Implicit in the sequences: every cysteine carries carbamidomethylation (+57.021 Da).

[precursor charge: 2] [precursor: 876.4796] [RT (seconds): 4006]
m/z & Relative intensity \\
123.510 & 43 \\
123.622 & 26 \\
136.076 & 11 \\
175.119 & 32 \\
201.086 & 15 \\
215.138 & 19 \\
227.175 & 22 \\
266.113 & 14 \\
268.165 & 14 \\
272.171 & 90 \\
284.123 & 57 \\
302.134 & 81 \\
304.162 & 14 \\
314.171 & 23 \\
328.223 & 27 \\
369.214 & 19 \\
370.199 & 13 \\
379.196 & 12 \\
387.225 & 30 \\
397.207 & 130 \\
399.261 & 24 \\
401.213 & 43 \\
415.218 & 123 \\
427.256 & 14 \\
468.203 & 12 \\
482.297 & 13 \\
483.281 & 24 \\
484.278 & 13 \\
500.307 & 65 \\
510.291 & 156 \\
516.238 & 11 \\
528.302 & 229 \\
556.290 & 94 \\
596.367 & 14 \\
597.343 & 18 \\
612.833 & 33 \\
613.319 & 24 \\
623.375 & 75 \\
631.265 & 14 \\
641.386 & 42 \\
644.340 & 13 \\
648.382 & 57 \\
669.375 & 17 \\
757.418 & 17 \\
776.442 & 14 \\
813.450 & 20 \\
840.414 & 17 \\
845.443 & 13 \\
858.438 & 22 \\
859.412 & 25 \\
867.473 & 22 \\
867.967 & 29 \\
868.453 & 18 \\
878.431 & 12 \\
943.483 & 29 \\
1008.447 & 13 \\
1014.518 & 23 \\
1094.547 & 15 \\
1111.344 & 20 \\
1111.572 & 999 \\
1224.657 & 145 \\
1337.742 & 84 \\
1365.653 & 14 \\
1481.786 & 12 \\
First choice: EATILIPAGEIKDEPR (confidence 99%)
Molecular formula: C77H130N20O26; Theoretical neutral mass: 1750.9465 Da; Error: -1.1 ppm; Explained intensity: 83%; Backbone bonds with an ion: 13 of 15; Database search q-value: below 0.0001
Ions assigned: {"175.119": "y1", "272.171": "y2", "401.213": "y3", "516.238": "y4", "644.340": "y5", "757.418": "y6", "943.483": "y8", "1014.518": "y9", "1111.572": "y10", "556.290": "y10^2+", "1224.657": "y11", "612.833": "y11^2+", "1337.742": "y12", "669.375": "y12^2+", "776.442": "y14^2+", "201.086": "b2", "302.134": "b3", "415.218": "b4", "528.302": "b5", "641.386": "b6", "868.453": "y7-H2O", "1094.547": "y10-NH3", "284.123": "b3-H2O", "397.207": "b4-H2O", "510.291": "b5-H2O", "623.375": "b6-H2O", "387.225": "a4", "500.307": "a5", "867.473": "prec-H2O^2+", "867.967": "prec-NH3^2+", "215.138": "internal TI", "227.175": "internal IL", "328.223": "internal TIL", "399.261": "internal ATIL"}

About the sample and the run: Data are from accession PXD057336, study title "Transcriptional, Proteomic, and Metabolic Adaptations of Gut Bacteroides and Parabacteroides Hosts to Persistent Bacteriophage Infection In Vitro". Proteins were subjected to digestion with trypsin. Instrument: Orbitrap Exploris 480 (fragmentation by HCD).